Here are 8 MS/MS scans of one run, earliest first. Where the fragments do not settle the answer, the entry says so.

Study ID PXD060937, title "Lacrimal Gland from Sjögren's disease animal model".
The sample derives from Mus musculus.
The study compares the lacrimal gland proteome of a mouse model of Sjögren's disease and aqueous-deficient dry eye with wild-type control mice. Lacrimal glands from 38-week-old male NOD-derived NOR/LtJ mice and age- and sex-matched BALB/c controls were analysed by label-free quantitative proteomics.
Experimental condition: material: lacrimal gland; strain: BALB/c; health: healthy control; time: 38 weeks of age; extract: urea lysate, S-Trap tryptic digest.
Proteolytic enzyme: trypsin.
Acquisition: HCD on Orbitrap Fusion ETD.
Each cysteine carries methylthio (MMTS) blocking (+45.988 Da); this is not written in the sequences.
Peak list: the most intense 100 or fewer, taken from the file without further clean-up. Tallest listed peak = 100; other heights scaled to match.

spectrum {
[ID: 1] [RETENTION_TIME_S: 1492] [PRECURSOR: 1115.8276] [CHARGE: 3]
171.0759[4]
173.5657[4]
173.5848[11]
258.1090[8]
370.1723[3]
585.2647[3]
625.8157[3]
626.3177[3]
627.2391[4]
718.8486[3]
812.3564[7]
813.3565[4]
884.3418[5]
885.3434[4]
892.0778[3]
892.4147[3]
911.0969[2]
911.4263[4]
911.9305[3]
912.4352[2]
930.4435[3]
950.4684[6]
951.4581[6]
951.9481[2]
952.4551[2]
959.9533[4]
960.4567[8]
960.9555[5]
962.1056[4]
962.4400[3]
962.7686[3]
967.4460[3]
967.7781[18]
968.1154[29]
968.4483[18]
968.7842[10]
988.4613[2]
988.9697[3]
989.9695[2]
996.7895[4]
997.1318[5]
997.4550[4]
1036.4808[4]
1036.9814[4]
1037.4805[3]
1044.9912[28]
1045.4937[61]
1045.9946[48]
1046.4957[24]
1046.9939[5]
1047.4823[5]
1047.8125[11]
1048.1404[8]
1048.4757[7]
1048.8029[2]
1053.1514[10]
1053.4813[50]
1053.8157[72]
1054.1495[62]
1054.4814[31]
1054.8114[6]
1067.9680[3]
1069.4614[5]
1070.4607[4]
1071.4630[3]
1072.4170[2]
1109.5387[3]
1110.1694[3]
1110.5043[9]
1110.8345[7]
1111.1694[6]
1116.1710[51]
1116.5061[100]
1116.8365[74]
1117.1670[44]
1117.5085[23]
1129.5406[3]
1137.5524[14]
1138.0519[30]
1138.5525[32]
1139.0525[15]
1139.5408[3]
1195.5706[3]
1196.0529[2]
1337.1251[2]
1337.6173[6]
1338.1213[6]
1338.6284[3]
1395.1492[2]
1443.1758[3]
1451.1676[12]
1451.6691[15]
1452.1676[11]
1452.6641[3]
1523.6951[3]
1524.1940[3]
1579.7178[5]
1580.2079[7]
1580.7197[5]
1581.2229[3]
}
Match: GM(+15.99)P(+15.99)GSPGGP(+15.99)GNDGKP(+15.99)GPP(+15.99)GSQGESGRP(+15.99)GP(+15.99)PGPSGPR
Match probability: 0.15
Alternatives: GM(+15.99)P(+15.99)GSPGGP(+15.99)GNDGKP(+15.99)GP(+15.99)PGSQGESGRP(+15.99)GPP(+15.99)GPSGPR (confidence 0.15)
Ion assignments, taking the likeliest candidate: {"625.8157": "y(13)(2+)", "626.3177": "y(13)(2+) iso1", "718.8486": "y(15)(2+)", "950.4684": "y(10)", "959.9533": "y(20)(2+)", "960.4567": "y(20)(2+) iso1", "960.9555": "y(20)(2+) iso2", "988.4613": "y(21)(2+)", "988.9697": "y(21)(2+) iso1", "1036.4808": "y(22)-NH3(2+)", "1036.9814": "y(22)-NH3(2+) iso1", "1037.4805": "y(22)-NH3(2+) iso2", "1044.9912": "y(22)(2+)", "1045.4937": "y(22)(2+) iso1", "1045.9946": "y(22)(2+) iso2", "1046.4957": "y(22)(2+) iso3", "1047.8125": "y(34)(3+)", "1048.1404": "y(34)(3+) iso1", "1048.4757": "y(34)(3+) iso2", "1048.8029": "y(34)(3+) iso3", "1072.4170": "b(12)", "1110.1694": "precursor-NH3(3+)", "1110.5043": "precursor-NH3(3+) iso1", "1110.8345": "precursor-NH3(3+) iso2", "1111.1694": "precursor-NH3(3+) iso3", "1137.5524": "y(24)(2+)", "1138.0519": "y(24)(2+) iso1", "1138.5525": "y(24)(2+) iso2", "1139.0525": "y(24)(2+) iso3", "1337.1251": "y(28)(2+)", "1337.6173": "y(28)(2+) iso1", "1338.1213": "y(28)(2+) iso2", "1338.6284": "y(28)(2+) iso3"}

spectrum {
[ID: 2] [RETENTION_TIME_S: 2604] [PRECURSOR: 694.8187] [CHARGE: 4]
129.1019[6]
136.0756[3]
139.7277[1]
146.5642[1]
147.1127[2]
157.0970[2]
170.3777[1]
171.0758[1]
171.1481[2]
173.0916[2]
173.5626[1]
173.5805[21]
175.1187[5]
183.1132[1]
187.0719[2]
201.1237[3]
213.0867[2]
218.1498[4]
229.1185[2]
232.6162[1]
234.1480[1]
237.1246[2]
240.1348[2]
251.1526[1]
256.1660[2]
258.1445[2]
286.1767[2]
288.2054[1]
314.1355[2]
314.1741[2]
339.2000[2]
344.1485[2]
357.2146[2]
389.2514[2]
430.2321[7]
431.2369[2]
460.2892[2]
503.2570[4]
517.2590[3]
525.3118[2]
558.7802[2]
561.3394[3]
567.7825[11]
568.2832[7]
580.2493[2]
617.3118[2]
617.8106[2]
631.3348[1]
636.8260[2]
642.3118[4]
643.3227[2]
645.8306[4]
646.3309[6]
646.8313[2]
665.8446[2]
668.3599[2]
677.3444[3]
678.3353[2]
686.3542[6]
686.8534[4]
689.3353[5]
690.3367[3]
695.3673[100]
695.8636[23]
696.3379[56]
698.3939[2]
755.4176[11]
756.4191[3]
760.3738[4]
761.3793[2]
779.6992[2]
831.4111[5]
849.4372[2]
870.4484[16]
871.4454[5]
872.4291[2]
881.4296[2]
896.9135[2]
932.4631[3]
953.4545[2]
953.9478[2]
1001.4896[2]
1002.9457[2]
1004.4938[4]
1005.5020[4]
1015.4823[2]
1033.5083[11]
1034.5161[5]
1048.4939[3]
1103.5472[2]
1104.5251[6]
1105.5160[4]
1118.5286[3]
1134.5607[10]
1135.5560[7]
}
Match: IDDPTDSKPEDWDKP(+15.99)EHIPDPDAK
Match probability: 0.35
Ion assignments: {"129.1019": "y(1)-H2O", "147.1127": "y(1)", "201.1237": "a(2)", "218.1498": "y(2)", "229.1185": "b(2)", "314.1355": "DPT internal", "344.1485": "b(3)", "430.2321": "y(4)", "431.2369": "y(4) iso1", "558.7802": "y(10)-H2O(2+)", "567.7825": "y(10)(2+)", "568.2832": "y(10)(2+) iso1", "642.3118": "y(6)", "678.3353": "y(17)(3+)", "689.3353": "y(12)(2+)", "1002.9457": "b(17)-NH3(2+)", "1134.5607": "y(10)", "1135.5560": "y(10) iso1"}

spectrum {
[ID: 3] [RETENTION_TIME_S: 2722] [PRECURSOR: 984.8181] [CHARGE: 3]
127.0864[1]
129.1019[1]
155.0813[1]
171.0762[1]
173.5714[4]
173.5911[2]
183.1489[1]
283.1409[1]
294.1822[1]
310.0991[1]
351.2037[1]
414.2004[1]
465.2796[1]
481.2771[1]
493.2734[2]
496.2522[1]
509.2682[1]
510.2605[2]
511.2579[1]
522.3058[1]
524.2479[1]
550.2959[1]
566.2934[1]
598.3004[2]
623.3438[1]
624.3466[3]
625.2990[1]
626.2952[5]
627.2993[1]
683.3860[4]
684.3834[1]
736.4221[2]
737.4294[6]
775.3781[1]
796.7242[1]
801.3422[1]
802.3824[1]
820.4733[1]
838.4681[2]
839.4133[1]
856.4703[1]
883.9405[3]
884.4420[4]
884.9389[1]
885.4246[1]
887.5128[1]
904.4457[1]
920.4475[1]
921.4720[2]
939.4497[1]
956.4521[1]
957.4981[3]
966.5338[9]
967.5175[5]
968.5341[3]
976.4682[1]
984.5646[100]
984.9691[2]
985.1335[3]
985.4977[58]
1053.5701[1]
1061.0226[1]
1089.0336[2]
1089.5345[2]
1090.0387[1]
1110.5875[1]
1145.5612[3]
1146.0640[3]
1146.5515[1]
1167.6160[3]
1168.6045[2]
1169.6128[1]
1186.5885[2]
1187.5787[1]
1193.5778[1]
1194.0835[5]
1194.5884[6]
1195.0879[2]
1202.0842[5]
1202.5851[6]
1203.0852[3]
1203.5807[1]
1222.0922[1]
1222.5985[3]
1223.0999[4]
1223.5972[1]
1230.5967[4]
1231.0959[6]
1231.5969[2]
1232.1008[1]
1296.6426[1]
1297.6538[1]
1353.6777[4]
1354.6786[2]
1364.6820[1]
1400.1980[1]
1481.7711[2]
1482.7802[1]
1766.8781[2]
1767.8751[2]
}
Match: GPAGP(+15.99)IGPP(+15.99)GPAGQP(+15.99)GDKGEGGSP(+15.99)GLP(+15.99)GIAGPR
Match probability: 0.60
Alternatives: GPAGPIGP(+15.99)P(+15.99)GPAGQP(+15.99)GDKGEGGSP(+15.99)GLP(+15.99)GIAGPR (confidence 0.05)
Ion assignments, taking the likeliest candidate: {"127.0864": "a(2)", "155.0813": "b(2)", "283.1409": "b(4)", "414.2004": "P(+15.99)GDK internal", "481.2771": "a(6)", "509.2682": "b(6)", "524.2479": "P(+15.99)GPAGQ internal", "566.2934": "b(7)", "683.3860": "y(7)", "684.3834": "y(7) iso1", "883.9405": "y(19)(2+)", "884.4420": "y(19)(2+) iso1", "884.9389": "y(19)(2+) iso2", "939.4497": "y(20)-NH3(2+)", "966.5338": "y(10)", "976.4682": "y(21)(2+)", "1053.5701": "y(11)", "1089.0336": "y(24)(2+)", "1089.5345": "y(24)(2+) iso1", "1090.0387": "y(24)(2+) iso2", "1110.5875": "y(12)", "1145.5612": "y(25)(2+)", "1146.0640": "y(25)(2+) iso1", "1167.6160": "y(13)", "1186.5885": "b(14)", "1194.0835": "y(26)(2+)", "1194.5884": "y(26)(2+) iso1", "1195.0879": "y(26)(2+) iso2", "1222.5985": "y(27)(2+)", "1223.0999": "y(27)(2+) iso1", "1223.5972": "y(27)(2+) iso2", "1296.6426": "y(14)", "1297.6538": "y(14) iso1", "1353.6777": "y(15)", "1354.6786": "y(15) iso1", "1481.7711": "y(16)", "1482.7802": "y(16) iso1", "1766.8781": "y(19)", "1767.8751": "y(19) iso1"}

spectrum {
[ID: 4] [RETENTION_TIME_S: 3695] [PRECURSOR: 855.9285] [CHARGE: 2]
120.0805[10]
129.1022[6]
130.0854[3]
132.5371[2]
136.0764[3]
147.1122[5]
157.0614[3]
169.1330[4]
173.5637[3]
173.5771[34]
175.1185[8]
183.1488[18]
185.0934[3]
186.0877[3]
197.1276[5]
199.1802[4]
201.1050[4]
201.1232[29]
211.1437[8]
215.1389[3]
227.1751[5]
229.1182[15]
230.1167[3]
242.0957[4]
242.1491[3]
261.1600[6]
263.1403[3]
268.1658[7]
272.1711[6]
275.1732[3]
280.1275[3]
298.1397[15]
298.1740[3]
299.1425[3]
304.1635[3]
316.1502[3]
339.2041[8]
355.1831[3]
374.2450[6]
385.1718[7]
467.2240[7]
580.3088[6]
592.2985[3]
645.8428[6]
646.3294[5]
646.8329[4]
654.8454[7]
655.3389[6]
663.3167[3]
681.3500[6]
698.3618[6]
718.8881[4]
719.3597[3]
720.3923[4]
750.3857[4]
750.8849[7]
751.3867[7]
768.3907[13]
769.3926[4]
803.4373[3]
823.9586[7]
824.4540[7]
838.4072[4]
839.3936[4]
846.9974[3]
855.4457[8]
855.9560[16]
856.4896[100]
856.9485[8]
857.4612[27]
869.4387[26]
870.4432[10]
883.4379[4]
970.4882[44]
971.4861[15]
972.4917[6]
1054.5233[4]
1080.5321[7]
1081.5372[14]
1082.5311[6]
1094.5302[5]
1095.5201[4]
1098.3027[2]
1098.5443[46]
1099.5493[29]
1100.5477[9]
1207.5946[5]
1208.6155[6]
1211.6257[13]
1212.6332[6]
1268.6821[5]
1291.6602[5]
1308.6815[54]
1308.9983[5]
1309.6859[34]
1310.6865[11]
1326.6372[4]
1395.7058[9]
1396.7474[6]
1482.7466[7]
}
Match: DLSSPIQTTSTLYER
Match probability: 0.99
Mods: none; Chemical formula: C73H119N19O28; Calculated mass: 1709.8472 Da; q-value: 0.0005; Order not fixed by the main ion series: D1-L2
Ion assignments: {"136.0764": "immonium Y", "175.1185": "y(1)", "183.1488": "PI-CO internal", "185.0934": "SP internal", "197.1276": "TL-H2O internal", "201.1232": "a(2)", "211.1437": "PI internal", "215.1389": "TL internal", "229.1182": "b(2)", "242.1491": "IQ internal", "298.1397": "b(3)-H2O", "298.1740": "SPI internal", "299.1425": "b(3)-H2O iso1", "304.1635": "y(2)", "316.1502": "b(3)", "339.2041": "PIQ internal", "385.1718": "b(4)-H2O", "467.2240": "y(3)", "580.3088": "y(4)", "645.8428": "y(11)-H2O(2+)", "646.3294": "y(11)-NH3(2+)", "646.8329": "y(11)-NH3(2+) iso1", "654.8454": "y(11)(2+)", "681.3500": "y(5)", "698.3618": "y(12)(2+)", "750.3857": "y(6)-H2O", "768.3907": "y(6)", "769.3926": "y(6) iso1", "869.4387": "y(7)", "870.4432": "y(7) iso1", "970.4882": "y(8)", "971.4861": "y(8) iso1", "972.4917": "y(8) iso2", "1080.5321": "y(9)-H2O", "1098.5443": "y(9)", "1099.5493": "y(9) iso1", "1100.5477": "y(9) iso2", "1211.6257": "y(10)", "1212.6332": "y(10) iso1", "1291.6602": "y(11)-NH3", "1308.6815": "y(11)", "1309.6859": "y(11) iso1", "1310.6865": "y(11) iso2", "1395.7058": "y(12)", "1482.7466": "y(13)"}

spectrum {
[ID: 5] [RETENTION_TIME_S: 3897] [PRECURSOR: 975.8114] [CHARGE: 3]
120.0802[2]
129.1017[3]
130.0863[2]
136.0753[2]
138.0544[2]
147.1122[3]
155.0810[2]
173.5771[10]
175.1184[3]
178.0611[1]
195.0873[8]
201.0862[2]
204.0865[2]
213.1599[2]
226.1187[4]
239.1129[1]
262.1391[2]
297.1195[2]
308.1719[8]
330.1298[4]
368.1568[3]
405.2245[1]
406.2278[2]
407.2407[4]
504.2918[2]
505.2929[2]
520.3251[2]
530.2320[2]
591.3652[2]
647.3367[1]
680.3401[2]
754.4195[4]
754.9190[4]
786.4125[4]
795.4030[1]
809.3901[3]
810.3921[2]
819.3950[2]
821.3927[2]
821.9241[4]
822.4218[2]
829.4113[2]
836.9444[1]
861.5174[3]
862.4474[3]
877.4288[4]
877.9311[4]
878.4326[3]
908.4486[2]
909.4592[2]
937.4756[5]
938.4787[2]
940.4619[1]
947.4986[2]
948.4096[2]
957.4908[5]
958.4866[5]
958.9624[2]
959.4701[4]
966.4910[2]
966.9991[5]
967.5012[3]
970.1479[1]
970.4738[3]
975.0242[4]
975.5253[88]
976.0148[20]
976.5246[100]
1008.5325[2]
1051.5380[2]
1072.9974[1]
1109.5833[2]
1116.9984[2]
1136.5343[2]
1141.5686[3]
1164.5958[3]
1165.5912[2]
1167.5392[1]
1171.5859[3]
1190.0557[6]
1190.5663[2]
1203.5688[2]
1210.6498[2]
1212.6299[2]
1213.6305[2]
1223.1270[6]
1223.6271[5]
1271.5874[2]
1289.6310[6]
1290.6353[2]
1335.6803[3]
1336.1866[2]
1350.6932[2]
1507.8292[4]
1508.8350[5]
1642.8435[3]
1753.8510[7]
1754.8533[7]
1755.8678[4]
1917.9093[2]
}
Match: GHIVLAGM(+15.99)NVYPSEFENIKEEYNVR selected as M+1
Match probability: 0.99
Mods: oxidation on M8; Chemical formula: C130H198N34O41S; Calculated mass: 2923.4174 Da; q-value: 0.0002; Order not fixed by the main ion series: G1-H2, G7-M8, P12-F15, N17-I18, E21-V24
Ion assignments: {"120.0802": "immonium F", "136.0753": "immonium Y", "175.1184": "y(1)", "195.0873": "b(2)", "308.1719": "b(3)", "407.2407": "b(4)", "520.3251": "b(5)", "591.3652": "b(6)", "647.3367": "y(10)(2+)", "680.3401": "y(5)", "795.4030": "b(8)", "809.3901": "y(6)", "810.3921": "y(6) iso1", "877.4288": "y(14)(2+)", "877.9311": "y(14)(2+) iso1", "878.4326": "y(14)(2+) iso2", "909.4592": "b(9)", "937.4756": "y(7)", "938.4787": "y(7) iso1", "958.9624": "y(15)(2+)", "959.4701": "y(15)(2+) iso1", "1008.5325": "b(10)", "1164.5958": "y(9)", "1165.5912": "y(9) iso1", "1167.5392": "y(19)(2+)", "1171.5859": "b(11)", "1753.8510": "y(14)", "1754.8533": "y(14) iso1", "1755.8678": "y(14) iso2"}

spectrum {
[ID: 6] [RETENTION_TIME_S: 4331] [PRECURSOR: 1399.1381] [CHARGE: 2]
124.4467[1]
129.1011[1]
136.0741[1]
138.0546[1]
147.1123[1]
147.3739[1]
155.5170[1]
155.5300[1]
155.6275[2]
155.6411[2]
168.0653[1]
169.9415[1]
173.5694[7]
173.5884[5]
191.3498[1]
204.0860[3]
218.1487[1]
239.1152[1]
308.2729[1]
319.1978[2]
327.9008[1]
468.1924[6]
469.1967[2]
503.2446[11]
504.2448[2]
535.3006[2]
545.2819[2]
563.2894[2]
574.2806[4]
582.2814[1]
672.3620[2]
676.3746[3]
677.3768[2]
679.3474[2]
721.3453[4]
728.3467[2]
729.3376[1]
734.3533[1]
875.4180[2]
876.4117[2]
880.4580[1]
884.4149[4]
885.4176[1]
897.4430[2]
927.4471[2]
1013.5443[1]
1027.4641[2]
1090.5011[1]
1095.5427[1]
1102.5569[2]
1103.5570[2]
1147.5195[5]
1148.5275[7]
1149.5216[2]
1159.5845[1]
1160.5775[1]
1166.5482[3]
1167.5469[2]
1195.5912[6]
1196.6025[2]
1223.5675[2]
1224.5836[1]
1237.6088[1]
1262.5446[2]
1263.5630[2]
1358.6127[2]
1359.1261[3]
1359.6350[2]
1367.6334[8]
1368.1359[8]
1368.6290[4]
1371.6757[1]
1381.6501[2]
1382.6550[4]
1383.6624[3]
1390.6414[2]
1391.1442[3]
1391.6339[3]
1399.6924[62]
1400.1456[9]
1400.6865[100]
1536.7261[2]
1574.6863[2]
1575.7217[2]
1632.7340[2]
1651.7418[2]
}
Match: HTGPGILSM(+15.99)ANAGPNTN(+0.98)GSQFFICTAK
Match probability: 0.90
Mods: oxidation on M9 and deamidation on N17; Chemical formula: C119H185N33O39S3; Calculated mass: 2796.2670 Da; Order not fixed by the main ion series: H1-T2, G3-I6, S8-A12, P14-T16, S19-Q20, F22-I23
Ion assignments: {"129.1011": "y(1)-H2O", "147.1123": "y(1)", "218.1487": "y(2)", "239.1152": "b(2)", "319.1978": "y(3)", "468.1924": "y(4)", "469.1967": "y(4) iso1", "545.2819": "b(6)-H2O", "563.2894": "b(6)", "676.3746": "b(7)", "677.3768": "b(7) iso1", "728.3467": "y(6)", "875.4180": "y(7)", "1090.5011": "y(9)", "1102.5569": "b(12)-CH4SO", "1103.5570": "b(12)-CH4SO iso1", "1147.5195": "y(10)", "1148.5275": "b(12)-H2O", "1149.5216": "b(12)-H2O iso1", "1159.5845": "b(13)-CH4SO", "1166.5482": "b(12)", "1167.5469": "b(12) iso1", "1195.5912": "a(13)", "1196.6025": "a(13) iso1", "1223.5675": "b(13)", "1262.5446": "y(11)", "1390.6414": "precursor-NH3(2+)", "1391.1442": "precursor-NH3(2+) iso1", "1391.6339": "precursor-NH3(2+) iso2", "1574.6863": "y(14)", "1632.7340": "b(17)-H2O"}

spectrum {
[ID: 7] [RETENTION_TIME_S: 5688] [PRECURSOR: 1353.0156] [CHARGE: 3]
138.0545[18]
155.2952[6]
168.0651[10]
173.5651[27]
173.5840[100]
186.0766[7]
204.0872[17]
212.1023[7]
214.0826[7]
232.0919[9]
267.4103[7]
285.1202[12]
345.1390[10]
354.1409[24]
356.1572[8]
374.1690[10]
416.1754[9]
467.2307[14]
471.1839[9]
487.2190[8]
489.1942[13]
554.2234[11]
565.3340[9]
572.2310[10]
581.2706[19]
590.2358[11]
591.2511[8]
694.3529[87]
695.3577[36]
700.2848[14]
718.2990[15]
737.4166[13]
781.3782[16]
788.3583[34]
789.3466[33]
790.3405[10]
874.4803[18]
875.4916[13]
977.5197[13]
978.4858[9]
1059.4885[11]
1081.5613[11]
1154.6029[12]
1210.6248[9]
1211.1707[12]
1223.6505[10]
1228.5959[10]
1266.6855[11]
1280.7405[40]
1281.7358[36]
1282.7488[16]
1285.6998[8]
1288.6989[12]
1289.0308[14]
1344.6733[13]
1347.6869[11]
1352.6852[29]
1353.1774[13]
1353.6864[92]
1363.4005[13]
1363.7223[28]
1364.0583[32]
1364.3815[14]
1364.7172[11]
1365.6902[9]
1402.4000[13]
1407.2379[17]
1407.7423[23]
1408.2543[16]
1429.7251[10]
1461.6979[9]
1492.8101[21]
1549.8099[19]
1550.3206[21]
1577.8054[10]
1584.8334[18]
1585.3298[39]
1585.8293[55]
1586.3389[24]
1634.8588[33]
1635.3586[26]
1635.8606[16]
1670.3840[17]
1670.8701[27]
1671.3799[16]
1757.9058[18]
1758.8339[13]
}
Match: SGSAADTQAVADAVTYQLGFHSIELN(+0.98)EPPLVHTAASLFK
Match probability: 0.70
Ion assignments: {"214.0826": "b(3)-H2O", "232.0919": "b(3)", "285.1202": "b(4)-H2O", "345.1390": "DTQ internal", "356.1572": "b(5)-H2O", "374.1690": "b(5)", "416.1754": "ADTQ internal", "471.1839": "b(6)-H2O", "489.1942": "b(6)", "565.3340": "y(5)", "572.2310": "b(7)-H2O", "590.2358": "b(7)", "700.2848": "b(8)-H2O", "718.2990": "b(8)", "737.4166": "y(7)", "789.3466": "b(9)", "874.4803": "y(8)", "875.4916": "y(8) iso1", "1154.6029": "y(21)(2+)", "1211.1707": "y(22)(2+)", "1266.6855": "y(23)-NH3(2+)", "1280.7405": "y(12)", "1281.7358": "y(12) iso1", "1282.7488": "y(12) iso2", "1347.6869": "y(24)-H2O(2+)", "1407.2379": "y(25)(2+)", "1407.7423": "y(25)(2+) iso1", "1408.2543": "y(25)(2+) iso2", "1549.8099": "y(28)(2+)", "1550.3206": "y(28)(2+) iso1", "1585.3298": "y(29)(2+)", "1585.8293": "y(29)(2+) iso1", "1586.3389": "y(29)(2+) iso2", "1634.8588": "y(30)(2+)", "1635.3586": "y(30)(2+) iso1", "1635.8606": "y(30)(2+) iso2", "1670.3840": "y(31)(2+)"}

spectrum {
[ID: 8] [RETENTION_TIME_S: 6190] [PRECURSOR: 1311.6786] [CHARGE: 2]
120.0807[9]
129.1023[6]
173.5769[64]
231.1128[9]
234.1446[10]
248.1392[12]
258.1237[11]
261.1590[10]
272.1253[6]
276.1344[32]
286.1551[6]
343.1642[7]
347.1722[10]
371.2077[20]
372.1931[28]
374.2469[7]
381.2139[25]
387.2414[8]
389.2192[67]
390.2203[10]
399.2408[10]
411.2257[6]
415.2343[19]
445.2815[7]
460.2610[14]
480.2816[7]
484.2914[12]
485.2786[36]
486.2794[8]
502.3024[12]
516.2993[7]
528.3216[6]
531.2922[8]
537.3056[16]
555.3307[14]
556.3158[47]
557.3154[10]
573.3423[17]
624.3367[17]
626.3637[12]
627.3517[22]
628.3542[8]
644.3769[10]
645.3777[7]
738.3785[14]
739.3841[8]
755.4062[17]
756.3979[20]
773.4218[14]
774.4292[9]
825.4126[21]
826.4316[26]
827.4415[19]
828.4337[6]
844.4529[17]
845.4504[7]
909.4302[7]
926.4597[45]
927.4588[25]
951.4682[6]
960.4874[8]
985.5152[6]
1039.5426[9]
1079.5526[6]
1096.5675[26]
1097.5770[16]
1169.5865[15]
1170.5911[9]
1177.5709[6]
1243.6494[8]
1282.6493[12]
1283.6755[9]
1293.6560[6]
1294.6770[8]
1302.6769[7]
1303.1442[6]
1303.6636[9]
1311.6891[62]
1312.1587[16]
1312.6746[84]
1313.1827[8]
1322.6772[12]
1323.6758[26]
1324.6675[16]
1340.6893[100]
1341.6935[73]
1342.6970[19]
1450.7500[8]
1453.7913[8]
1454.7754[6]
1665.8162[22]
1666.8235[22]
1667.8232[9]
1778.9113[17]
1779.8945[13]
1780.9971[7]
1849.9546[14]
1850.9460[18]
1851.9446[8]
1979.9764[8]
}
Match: QFLLAAEAID(-18.01)DIPFGITSNSGVFSK
Match probability: 0.45
Alternatives: QFLLAAEAIDD(-18.01)IPFGITSNSGVFSK (confidence 0.45)
Ion assignments, taking the likeliest candidate: {"120.0807": "immonium F", "129.1023": "y(1)-H2O", "234.1446": "y(2)", "248.1392": "a(2)", "258.1237": "b(2)-H2O", "261.1590": "FL internal", "272.1253": "AAE internal", "276.1344": "b(2)", "343.1642": "AAEA internal", "371.2077": "b(3)-H2O", "372.1931": "b(3)-NH3", "374.2469": "FLL internal", "381.2139": "y(3)", "389.2192": "b(3)", "390.2203": "b(3) iso1", "415.2343": "IPFG internal", "445.2815": "FLLA internal", "480.2816": "y(4)", "484.2914": "b(4)-H2O", "485.2786": "b(4)-NH3", "486.2794": "b(4)-NH3 iso1", "502.3024": "b(4)", "537.3056": "y(5)", "555.3307": "b(5)-H2O", "556.3158": "b(5)-NH3", "557.3154": "b(5)-NH3 iso1", "573.3423": "b(5)", "624.3367": "y(6)", "626.3637": "b(6)-H2O", "627.3517": "b(6)-NH3", "628.3542": "b(6)-NH3 iso1", "644.3769": "b(6)", "645.3777": "b(6) iso1", "738.3785": "y(7)", "739.3841": "y(7) iso1", "755.4062": "b(7)-H2O", "756.3979": "b(7)-NH3", "773.4218": "b(7)", "774.4292": "b(7) iso1", "825.4126": "y(8)", "844.4529": "b(8)", "845.4504": "b(8) iso1", "909.4302": "y(9)-NH3", "926.4597": "y(9)", "927.4588": "y(9) iso1", "1039.5426": "y(10)", "1079.5526": "y(11)-NH3", "1096.5675": "y(11)", "1097.5770": "y(11) iso1", "1169.5865": "b(11)", "1170.5911": "b(11) iso1", "1243.6494": "y(12)", "1302.6769": "precursor-H2O(2+)", "1322.6772": "y(13)-H2O", "1323.6758": "y(13)-NH3", "1340.6893": "y(13)", "1341.6935": "y(13) iso1", "1342.6970": "y(13) iso2", "1665.8162": "y(16)", "1666.8235": "y(16) iso1", "1667.8232": "y(16) iso2", "1778.9113": "y(17)", "1849.9546": "y(18)", "1850.9460": "y(18) iso1", "1851.9446": "y(18) iso2"}